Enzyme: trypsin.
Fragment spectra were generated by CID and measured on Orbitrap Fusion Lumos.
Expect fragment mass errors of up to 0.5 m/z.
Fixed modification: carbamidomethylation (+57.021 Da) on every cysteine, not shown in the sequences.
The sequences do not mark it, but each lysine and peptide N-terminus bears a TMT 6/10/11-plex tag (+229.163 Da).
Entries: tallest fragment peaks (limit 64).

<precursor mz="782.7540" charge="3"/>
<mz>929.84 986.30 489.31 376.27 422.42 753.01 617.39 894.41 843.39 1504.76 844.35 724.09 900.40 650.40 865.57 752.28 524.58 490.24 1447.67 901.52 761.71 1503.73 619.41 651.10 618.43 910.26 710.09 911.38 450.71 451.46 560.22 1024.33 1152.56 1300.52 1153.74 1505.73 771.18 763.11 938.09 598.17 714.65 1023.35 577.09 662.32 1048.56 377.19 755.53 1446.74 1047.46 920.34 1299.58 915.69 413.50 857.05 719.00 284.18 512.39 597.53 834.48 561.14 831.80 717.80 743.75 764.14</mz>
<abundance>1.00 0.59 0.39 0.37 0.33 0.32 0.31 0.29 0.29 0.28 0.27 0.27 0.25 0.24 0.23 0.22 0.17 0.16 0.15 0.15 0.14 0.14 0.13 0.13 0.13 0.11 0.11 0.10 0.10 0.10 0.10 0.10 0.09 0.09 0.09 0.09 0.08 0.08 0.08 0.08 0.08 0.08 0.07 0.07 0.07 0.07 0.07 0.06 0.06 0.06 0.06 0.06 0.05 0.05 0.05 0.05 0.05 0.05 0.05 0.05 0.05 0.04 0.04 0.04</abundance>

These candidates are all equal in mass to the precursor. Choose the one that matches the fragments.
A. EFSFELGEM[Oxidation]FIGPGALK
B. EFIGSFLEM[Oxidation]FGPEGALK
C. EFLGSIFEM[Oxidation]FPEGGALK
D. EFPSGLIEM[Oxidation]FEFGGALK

Answer: B
b and y ions with a match: 6 for A, 21 for B, 16 for C and 5 for D.

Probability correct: 0.99
Fragment assignments: y1 (376.27); y1 M+1 (377.19); y6++ (422.42); y7++ (450.71); y2 (489.31); y2 M+1 (490.24); y8++ (524.58); y3 (560.22); y3 M+1 (561.14); y4 (617.39); y4 M+1 (618.43); b3 (619.41); b9++ (650.40); y10++ (662.32); y11-H2O++ (710.09); y11++ (719.00); b10++ (724.09); b11++ (752.28); y6 (843.39); b13++ (865.57); b14++ (894.41); y7 (900.40); y7 M+1 (901.52); b15-H2O++ (920.34); b15++ (929.84); b16++ (986.30); y8 (1047.46); b8 (1152.56); b9 (1299.58); b10 (1446.74); b11 (1503.73)